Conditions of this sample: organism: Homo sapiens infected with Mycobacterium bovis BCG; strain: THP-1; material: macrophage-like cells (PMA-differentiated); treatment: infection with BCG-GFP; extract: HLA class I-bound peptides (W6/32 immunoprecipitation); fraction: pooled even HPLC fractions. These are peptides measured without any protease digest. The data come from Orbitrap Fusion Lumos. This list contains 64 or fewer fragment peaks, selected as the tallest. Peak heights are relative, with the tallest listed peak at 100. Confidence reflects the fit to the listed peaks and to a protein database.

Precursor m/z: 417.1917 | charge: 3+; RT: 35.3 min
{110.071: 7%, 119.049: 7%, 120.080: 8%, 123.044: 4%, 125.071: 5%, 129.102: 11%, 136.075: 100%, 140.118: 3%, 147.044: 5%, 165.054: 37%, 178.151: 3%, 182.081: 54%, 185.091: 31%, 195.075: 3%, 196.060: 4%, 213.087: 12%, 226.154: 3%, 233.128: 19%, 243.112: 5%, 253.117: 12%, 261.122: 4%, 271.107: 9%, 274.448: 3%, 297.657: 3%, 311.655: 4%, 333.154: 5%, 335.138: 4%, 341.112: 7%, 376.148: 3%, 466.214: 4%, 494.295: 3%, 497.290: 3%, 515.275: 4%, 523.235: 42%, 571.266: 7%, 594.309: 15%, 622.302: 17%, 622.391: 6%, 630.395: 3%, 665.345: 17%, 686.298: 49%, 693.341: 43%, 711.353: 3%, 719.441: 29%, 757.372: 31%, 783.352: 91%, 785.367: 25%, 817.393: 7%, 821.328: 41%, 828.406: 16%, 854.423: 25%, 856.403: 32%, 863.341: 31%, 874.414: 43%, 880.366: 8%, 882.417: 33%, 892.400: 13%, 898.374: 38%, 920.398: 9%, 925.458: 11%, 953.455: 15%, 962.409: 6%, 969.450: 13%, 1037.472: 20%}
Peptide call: DPYGGHRDVAY
Match confidence: secure
Modified residues: none
Calculated monoisotopic mass: 1248.5523 Da
Precursor error: +0.7 ppm
Matched intensity: 43%
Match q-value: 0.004
Protein: Mediator of RNA polymerase II transcription subunit 13-like (MED13L, Q71F56)
Position in protein: 1410-1420
What each peak is: immonium Y = 136.08 | b7 = 783.35 | y1 = 182.08 | y8 = 874.41 | b8 = 898.37 | y8-H2O = 856.40 | a2 = 185.09 | y9 = 1037.47 | int(PY-CO) = 233.13 | b2 = 213.09 | y2 = 253.12 | b8-H2O = 880.37 | immonium H = 110.07 | y7 = 817.39 | int(PY) = 261.12 | int(GHRD) = 466.21 | b3 = 376.15 | b2-H2O = 195.08